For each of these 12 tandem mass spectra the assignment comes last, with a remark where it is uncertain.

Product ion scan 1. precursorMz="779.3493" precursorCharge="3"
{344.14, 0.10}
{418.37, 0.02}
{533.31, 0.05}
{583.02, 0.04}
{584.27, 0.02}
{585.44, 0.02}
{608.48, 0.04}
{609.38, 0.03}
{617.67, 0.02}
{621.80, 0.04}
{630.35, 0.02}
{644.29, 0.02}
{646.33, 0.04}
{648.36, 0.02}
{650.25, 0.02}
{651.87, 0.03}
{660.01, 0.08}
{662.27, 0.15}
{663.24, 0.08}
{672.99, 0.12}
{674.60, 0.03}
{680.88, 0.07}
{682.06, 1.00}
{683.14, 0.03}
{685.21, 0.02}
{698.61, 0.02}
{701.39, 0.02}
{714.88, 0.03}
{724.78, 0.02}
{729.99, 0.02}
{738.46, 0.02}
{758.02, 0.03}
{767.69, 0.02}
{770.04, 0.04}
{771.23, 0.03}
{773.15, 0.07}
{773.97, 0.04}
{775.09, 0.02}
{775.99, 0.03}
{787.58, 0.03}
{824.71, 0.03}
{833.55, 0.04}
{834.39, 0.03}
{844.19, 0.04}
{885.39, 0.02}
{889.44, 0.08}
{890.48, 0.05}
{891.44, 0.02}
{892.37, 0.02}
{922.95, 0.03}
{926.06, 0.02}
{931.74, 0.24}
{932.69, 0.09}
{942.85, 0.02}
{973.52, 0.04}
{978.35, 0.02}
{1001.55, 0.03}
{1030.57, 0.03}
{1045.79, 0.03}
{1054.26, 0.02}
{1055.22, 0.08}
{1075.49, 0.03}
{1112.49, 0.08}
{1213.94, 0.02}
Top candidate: LDDMPVKPYSDGEGGIEDENR
Est. probability: 99%
Elemental formula: C97H150N26O39S; Error: -0.6 ppm; Bonds covered: 8 of 20; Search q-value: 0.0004; Peptide ends: one end was not made by the enzyme
Peaks accounted for: 931.74 is y17(2+) | 662.27 is y5 | 344.14 is b3 | 889.44 is y8 | 663.24 is y5 13C | 533.31 is y4 | 890.48 is y8 13C | 833.55 is y15(2+) | 1075.49 is y10 | 644.29 is y5-18 | 418.37 is y3

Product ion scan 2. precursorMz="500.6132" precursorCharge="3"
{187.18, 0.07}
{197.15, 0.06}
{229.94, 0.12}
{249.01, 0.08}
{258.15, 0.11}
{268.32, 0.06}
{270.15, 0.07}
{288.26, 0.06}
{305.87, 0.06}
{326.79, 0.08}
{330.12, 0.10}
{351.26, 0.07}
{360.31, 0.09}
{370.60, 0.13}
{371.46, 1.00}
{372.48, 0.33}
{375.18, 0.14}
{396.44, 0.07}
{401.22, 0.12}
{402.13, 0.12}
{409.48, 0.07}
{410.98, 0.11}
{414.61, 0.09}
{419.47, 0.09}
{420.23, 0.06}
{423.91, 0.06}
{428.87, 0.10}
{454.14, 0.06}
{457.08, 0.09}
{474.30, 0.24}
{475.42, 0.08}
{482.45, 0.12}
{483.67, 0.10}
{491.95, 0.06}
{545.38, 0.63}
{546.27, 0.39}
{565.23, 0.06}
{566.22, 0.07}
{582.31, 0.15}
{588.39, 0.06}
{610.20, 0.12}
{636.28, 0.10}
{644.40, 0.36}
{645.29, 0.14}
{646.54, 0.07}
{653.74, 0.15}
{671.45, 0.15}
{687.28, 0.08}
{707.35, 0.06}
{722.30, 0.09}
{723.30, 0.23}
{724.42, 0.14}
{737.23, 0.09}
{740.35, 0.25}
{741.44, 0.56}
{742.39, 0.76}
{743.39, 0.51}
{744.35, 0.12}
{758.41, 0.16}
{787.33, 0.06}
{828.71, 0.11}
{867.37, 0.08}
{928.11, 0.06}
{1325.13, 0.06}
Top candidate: QGLAETASPVAVSLR selected as M+1
Est. probability: 99%
Elemental formula: C64H111N19O22; Bonds covered: 8 of 14; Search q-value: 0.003
Peaks accounted for: 371.46 is y7(2+) | 545.38 is y5 | 741.44 is y7 | 644.40 is y6 | 740.35 is b8-18 | 474.30 is y4 | 758.41 is b8 | 582.31 is b6-18 | 671.45 is b7 | 375.18 is y3 | 645.29 is y6 13C | 414.61 is y8(2+) | 419.47 is b9-18(2+) | 475.42 is y4 13C | 270.15 is y2-18 | 491.95 is y10-18(2+) | 565.23 is y11(2+) | 288.26 is y2

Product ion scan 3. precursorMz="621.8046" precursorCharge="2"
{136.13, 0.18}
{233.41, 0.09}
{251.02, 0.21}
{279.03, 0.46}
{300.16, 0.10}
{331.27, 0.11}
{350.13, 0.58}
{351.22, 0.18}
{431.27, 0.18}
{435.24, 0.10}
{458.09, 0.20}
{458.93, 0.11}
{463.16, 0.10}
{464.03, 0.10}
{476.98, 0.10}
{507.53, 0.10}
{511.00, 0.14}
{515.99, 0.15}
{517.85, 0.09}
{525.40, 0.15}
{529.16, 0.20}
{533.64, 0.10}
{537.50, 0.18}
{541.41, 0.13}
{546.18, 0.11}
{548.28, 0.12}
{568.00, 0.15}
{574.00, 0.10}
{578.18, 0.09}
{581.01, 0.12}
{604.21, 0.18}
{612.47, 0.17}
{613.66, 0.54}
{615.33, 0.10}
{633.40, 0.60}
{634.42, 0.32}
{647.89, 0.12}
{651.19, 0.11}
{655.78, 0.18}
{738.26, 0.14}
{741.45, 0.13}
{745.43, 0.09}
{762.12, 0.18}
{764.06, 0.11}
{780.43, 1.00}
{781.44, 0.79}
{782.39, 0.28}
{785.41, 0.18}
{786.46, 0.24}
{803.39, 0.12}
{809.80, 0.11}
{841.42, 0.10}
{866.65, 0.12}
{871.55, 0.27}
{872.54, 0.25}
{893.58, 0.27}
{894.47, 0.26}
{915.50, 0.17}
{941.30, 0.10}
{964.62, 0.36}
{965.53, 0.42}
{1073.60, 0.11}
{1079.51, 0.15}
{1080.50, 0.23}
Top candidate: YDALFSSQSPK
Est. probability: 99%
Elemental formula: C56H83N13O19; Error: +1.5 ppm; Bonds covered: 6 of 10; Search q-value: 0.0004; Peptide ends: one end was not made by the enzyme
Peaks accounted for: 780.43 is y7 | 633.40 is y6 | 350.13 is b3 | 613.66 is precursor-17(2+) | 279.03 is b2 | 964.62 is y9 | 634.42 is y6 13C | 893.58 is y8 | 251.02 is a2 | 351.22 is b3 13C | 1079.51 is y10 or b10-17 | 546.18 is y5 | 331.27 is y3 | 463.16 is b4 | 615.33 is y6-18 | 435.24 is a4

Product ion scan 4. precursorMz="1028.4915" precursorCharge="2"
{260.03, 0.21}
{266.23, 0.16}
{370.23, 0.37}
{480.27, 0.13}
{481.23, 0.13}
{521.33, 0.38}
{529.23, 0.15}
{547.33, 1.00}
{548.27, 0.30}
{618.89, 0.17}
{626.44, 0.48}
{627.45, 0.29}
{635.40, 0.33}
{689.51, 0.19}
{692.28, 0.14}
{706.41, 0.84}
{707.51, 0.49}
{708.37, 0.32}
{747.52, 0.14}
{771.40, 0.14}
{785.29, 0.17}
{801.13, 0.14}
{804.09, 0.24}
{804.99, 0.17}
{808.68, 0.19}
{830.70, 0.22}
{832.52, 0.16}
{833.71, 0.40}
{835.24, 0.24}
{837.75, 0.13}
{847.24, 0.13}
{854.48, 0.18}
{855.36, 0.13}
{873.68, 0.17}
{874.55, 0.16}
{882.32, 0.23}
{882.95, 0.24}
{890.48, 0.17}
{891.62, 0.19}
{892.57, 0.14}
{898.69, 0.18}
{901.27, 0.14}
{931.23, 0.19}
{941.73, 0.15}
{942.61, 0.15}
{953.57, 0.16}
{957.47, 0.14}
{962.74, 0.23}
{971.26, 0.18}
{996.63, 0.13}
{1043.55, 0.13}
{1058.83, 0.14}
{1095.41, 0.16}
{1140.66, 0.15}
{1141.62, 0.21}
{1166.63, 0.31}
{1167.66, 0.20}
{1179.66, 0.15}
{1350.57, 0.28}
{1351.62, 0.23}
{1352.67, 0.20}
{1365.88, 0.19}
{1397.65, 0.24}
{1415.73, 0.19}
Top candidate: QLQPPAAPSPQSYGSPASWS
Est. probability: 90%
Elemental formula: C92H134N24O30; Error: -0.6 ppm; Bonds covered: 6 of 19; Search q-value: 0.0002; Peptide ends: one end was not made by the enzyme
Peaks accounted for: 547.33 is y5 | 706.41 is b7 | 707.51 is b7 13C | 370.23 is b3 | 635.40 is b6 | 1166.63 is y11 | 548.27 is y5 13C | 1350.57 is y13 | 1351.62 is y13 13C | 1167.66 is y11 13C | 854.48 is y8 | 890.48 is b9 | 529.23 is y5-18

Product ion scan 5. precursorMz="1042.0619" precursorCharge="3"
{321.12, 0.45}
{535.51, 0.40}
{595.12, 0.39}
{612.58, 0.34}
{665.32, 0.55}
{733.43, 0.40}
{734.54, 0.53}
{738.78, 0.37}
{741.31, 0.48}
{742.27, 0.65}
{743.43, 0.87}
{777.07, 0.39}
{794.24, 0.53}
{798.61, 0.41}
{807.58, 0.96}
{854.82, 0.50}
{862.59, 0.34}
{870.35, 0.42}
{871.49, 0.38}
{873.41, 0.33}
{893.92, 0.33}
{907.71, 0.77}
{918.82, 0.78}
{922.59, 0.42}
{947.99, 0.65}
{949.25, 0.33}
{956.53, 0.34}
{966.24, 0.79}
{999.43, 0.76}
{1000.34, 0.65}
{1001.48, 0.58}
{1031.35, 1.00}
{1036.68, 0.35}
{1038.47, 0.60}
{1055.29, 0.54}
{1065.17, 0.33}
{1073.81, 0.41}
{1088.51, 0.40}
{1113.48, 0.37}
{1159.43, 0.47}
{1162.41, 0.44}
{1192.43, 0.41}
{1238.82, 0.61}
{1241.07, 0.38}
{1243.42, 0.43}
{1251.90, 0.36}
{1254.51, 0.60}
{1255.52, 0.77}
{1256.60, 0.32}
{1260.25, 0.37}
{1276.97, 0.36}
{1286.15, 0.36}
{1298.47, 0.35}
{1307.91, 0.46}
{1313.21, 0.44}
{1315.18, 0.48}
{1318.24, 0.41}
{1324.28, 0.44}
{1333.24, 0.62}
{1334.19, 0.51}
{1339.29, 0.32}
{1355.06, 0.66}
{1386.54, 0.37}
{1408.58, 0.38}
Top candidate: HEESEEEENQNQEEESEDEEDTQSSK
Est. probability: 99%
Elemental formula: C119H178N34O65; Error: -0.9 ppm; Bonds covered: 10 of 25; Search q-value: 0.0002; Peptide ends: one end was not made by the enzyme
Peaks accounted for: 999.43 is b8 | 742.27 is b12(2+) | 1038.47 is y9 | 1254.51 is y11 | 665.32 is y6 | 794.24 is y7 | 741.31 is b6 | 321.12 is y3 | 870.35 is b7 | 1192.43 is y20(2+) | 1113.48 is b9

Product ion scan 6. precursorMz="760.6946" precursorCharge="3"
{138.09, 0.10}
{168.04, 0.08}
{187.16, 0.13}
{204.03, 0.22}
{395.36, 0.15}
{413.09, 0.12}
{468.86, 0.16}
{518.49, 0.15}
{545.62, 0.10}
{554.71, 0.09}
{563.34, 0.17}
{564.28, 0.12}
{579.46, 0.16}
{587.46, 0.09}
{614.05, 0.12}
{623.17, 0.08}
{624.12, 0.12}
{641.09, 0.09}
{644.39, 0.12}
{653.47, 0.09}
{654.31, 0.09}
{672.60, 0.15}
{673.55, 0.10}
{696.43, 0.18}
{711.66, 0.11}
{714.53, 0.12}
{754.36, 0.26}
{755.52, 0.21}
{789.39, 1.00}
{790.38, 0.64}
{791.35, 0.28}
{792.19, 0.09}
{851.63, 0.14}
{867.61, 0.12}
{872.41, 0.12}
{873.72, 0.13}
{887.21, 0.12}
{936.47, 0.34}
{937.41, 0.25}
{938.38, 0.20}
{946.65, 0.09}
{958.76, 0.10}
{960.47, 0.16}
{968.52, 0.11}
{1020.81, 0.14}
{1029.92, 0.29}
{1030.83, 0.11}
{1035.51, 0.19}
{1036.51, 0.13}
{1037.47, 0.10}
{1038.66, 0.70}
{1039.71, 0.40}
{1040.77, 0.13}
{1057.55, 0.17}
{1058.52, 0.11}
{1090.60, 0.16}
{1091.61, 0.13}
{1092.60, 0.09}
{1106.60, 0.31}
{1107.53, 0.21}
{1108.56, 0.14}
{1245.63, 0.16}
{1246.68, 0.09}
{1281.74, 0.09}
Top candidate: SVISEQSEQSVAVM[Oxidation]PEPSMTK
Est. probability: 80%
Peaks accounted for: 789.39 is y7 | 1038.66 is y19-18(2+) | 790.38 is y7 13C | 936.47 is y8 | 1106.60 is y10 | 937.41 is y8 13C | 1107.53 is y10 13C | 1035.51 is y9 | 1057.55 is b10-18 | 563.34 is y5 | 960.47 is a9 | 1245.63 is b12 | 468.86 is y8(2+) | 395.36 is y7(2+) | 518.49 is y9(2+) | 187.16 is b2 | 1036.51 is y9 13C | 644.39 is b6 | 1058.52 is b10-18 13C | 1246.68 is b12 13C

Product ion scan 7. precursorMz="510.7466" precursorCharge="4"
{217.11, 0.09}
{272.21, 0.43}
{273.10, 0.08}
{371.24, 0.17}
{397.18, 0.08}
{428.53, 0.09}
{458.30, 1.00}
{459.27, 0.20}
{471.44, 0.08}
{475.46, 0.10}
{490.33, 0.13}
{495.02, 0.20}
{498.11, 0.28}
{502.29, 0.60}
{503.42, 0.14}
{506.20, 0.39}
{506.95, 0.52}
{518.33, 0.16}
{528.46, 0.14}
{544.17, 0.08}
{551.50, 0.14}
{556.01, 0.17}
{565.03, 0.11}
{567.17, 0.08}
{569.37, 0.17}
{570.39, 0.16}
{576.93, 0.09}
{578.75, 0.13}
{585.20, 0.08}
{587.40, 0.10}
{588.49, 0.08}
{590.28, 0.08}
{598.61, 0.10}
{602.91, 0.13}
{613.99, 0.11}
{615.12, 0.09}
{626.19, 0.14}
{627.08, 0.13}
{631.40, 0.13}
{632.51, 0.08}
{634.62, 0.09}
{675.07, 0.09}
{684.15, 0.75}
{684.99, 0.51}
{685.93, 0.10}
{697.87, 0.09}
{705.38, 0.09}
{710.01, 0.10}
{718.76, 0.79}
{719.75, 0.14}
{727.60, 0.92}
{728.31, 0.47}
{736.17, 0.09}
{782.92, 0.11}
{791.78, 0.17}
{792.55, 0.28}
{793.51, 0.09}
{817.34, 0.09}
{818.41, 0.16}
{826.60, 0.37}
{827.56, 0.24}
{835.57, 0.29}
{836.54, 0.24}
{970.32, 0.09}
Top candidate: KEIQN[Deamidated]GNLHESDSESVPR
Est. probability: 75%
Other contenders: KEIQNGN[Deamidated]LHESDSESVPR, 15%; KEIQ[Deamidated]NGNLHESDSESVPR, 5%
Positional isomers that this scan does not fully resolve.
Peaks accounted for under the best match: 458.30 is y4 | 727.60 is b13(2+) | 684.15 is b12(2+) | 272.21 is y2 | 506.20 is precursor-18(4+) | 826.60 is b15-18(2+) or y15-18(2+) | 835.57 is y15(2+) or b15(2+) | 459.27 is y4 13C | 791.78 is b14(2+) | 569.37 is y5-18 | 371.24 is y3 or b3 | 518.33 is b9(2+) | 587.40 is y5 | 471.44 is a4 | 590.28 is b16(3+)

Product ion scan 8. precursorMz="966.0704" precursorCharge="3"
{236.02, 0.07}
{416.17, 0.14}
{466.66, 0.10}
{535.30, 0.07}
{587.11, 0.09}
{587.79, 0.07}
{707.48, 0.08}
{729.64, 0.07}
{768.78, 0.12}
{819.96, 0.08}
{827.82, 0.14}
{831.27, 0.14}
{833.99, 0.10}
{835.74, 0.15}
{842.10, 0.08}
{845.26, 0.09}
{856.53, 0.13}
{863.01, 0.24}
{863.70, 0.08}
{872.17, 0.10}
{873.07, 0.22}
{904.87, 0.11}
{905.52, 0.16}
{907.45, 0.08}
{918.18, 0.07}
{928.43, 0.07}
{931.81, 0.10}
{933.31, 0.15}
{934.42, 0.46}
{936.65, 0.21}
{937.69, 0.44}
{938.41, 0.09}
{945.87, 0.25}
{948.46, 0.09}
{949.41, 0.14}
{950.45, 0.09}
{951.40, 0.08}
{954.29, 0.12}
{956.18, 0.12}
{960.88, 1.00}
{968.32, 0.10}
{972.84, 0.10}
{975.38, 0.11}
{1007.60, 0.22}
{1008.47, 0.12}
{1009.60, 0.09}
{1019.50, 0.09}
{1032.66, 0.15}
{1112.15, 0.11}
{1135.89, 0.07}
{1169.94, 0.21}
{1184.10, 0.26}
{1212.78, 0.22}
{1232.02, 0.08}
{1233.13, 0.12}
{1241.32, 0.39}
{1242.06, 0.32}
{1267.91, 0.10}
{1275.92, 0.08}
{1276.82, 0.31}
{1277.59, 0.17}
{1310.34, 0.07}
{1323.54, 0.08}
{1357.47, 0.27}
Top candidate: SPC[Carbamidomethyl]AGSTSLSHSPGC[Carbamidomethyl]SSTQGN[Deamidated]GENSTEAK
Est. probability: 80%
Peaks accounted for: 1241.32 is y25(2+) | 1276.82 is y26(2+) | 945.87 is b19(2+) | 863.01 is y17(2+) | 1212.78 is y24(2+) | 1007.60 is y10 | 936.65 is b19-18(2+) | 835.74 is y8 | 831.27 is b17(2+) | 416.17 is b4 | 1008.47 is y10 13C | 975.38 is y19(2+) | 587.11 is b12(2+) | 948.46 is b10 | 1275.92 is b26(2+) | 1323.54 is y13 | 535.30 is y5

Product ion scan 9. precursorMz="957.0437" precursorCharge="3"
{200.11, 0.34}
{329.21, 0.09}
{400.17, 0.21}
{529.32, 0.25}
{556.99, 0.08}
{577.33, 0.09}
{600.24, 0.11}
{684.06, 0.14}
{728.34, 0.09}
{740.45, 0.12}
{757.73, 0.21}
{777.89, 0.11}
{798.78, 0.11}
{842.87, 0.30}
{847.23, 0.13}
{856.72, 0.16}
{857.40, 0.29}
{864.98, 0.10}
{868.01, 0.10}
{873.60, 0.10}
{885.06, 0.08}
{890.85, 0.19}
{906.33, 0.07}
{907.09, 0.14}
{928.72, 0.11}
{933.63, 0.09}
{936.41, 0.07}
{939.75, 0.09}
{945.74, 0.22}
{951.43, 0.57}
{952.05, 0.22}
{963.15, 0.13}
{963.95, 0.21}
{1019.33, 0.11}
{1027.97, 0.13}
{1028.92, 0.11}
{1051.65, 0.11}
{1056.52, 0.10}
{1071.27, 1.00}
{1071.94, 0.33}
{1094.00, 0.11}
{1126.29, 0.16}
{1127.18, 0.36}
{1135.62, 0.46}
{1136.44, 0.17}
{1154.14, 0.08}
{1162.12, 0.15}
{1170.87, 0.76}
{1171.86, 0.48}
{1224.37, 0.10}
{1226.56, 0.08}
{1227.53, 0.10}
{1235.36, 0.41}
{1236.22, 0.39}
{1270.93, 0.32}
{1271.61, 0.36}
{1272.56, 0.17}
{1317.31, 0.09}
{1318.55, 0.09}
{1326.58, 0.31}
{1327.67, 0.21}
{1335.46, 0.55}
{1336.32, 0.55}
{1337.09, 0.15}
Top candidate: AQEAEAQSEDDDEDTEEEQ[Deamidated]GEEKEK
Est. probability: 40%
Peaks accounted for: 1071.27 is y18(2+) | 1170.87 is y20(2+) | 951.43 is precursor-18(3+) | 1335.46 is y23(2+) | 1135.62 is y19(2+) | 1235.36 is y10 or y21(2+) | 200.11 is b2 | 1270.93 is y22(2+) | 529.32 is b5 | 400.17 is b4 | 890.85 is y23(3+) | 1162.12 is y20-18(2+) | 1027.97 is y17(2+) | 600.24 is b6 | 873.60 is b16-18(2+) | 933.63 is y24(3+) | 329.21 is b3 | 728.34 is b7 | 1226.56 is y21-18(2+) | 906.33 is y15(2+)

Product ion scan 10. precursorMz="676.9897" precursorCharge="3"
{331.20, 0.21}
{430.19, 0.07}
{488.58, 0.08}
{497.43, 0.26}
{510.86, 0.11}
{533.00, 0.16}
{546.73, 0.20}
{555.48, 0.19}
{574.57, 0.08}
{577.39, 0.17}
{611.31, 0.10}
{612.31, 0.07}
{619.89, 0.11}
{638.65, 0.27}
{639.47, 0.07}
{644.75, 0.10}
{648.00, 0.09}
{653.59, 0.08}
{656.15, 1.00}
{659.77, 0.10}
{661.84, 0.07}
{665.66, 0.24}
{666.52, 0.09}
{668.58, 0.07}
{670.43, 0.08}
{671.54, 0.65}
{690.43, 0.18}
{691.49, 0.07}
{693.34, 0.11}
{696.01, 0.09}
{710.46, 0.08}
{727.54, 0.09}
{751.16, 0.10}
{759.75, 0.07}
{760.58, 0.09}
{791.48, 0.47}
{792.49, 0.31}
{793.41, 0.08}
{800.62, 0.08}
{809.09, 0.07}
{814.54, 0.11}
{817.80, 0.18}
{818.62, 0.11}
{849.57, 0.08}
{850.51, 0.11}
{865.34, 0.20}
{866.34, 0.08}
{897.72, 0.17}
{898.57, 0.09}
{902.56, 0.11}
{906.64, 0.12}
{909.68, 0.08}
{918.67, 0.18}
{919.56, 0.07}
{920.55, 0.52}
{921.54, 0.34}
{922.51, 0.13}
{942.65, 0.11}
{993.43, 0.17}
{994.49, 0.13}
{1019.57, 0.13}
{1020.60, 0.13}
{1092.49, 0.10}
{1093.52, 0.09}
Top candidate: NGSDDQDKKVETLM[Oxidation]VPSK plus a sodium ion in place of a proton (+21.982 Da), site not determined
Est. probability: 90%
Peaks accounted for: 920.55 is y8 | 791.48 is y7 | 921.54 is y8 13C | 792.49 is y7 13C | 638.65 is y11(2+) | 331.20 is y3 | 865.34 is b8-17 | 555.48 is b10(2+) | 690.43 is y6 | 817.80 is y14(2+) | 577.39 is y5 | 1019.57 is y9 | 619.89 is b11(2+) | 696.01 is y12(2+) | 800.62 is b14(2+) | 866.34 is b8-17 13C | 574.57 is y10(2+) | 670.43 is b12(2+) | 691.49 is y6 13C | 430.19 is y4

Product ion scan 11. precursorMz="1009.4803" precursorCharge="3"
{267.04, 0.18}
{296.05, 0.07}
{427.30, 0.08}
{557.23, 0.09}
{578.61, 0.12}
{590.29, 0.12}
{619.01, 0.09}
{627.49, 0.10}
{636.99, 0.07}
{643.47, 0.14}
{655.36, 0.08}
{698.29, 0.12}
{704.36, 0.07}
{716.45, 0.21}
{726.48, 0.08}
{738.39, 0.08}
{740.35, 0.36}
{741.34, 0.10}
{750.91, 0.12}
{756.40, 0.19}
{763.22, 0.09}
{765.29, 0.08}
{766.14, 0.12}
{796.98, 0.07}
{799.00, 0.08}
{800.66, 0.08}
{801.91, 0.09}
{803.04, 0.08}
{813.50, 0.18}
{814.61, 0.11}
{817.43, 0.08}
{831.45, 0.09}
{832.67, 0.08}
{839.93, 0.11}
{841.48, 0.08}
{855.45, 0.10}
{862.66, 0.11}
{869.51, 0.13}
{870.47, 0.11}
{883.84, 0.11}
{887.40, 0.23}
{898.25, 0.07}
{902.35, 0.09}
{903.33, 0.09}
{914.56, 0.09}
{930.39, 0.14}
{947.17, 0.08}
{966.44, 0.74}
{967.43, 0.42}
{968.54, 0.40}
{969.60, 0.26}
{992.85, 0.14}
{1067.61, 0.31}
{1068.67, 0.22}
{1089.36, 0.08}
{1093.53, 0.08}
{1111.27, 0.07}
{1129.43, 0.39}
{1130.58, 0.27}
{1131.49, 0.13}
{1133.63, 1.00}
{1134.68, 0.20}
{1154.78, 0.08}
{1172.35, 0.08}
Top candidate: VLEPSETLVVSSETPTEVYPEPSTSTTM[Oxidation]
Est. probability: 90%
Elemental formula: C130H208N28O52S; Error: -0.7 ppm; Bonds covered: 9 of 27; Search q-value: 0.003; Peptide ends: one end was not made by the enzyme
Peaks accounted for: 966.44 is y9 | 967.43 is y9 13C | 1129.43 is y10 | 740.35 is y7 | 1067.61 is b10 | 1130.58 is y10 13C | 1068.67 is b10 13C | 756.40 is b7 | 267.04 is y2 | 869.51 is b8 | 741.34 is y7 13C | 738.39 is b7-18 | 1154.78 is b11 | 841.48 is a8 | 655.36 is b6

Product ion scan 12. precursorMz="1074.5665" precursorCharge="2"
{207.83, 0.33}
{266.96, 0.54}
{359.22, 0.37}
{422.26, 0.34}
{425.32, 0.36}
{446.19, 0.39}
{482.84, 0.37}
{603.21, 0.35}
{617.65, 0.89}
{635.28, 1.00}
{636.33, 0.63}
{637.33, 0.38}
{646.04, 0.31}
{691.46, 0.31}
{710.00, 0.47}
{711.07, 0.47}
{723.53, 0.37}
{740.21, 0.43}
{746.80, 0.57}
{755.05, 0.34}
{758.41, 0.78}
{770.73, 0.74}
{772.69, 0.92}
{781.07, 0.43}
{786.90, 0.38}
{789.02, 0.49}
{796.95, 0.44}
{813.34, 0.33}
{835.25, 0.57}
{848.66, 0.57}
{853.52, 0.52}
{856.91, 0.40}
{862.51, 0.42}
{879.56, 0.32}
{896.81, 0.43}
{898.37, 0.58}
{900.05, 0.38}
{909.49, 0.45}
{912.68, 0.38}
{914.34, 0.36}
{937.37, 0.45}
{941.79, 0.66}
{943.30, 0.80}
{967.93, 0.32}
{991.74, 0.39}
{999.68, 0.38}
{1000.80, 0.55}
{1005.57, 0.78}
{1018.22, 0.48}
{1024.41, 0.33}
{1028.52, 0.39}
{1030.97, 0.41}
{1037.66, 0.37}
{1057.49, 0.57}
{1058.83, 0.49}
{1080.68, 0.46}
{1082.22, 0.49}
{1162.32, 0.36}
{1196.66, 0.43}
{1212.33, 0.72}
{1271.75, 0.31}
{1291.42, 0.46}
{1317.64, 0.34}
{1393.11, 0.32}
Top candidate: unidentified

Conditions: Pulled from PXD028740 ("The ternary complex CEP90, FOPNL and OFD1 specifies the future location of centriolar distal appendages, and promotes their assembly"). This sample is of Homo sapiens origin. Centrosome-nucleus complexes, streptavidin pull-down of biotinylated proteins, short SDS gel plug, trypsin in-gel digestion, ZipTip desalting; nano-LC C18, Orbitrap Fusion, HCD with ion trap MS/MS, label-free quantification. Sample details: strain: HEK293 Flp-In T-REx; material: centrosome-nucleus complexes; extract: streptavidin pull-down (BioID). The enzyme used for digestion was trypsin. Note that the data were acquired on Orbitrap Fusion with CID fragmentation. Fragment m/z values are accurate only to about 0.5.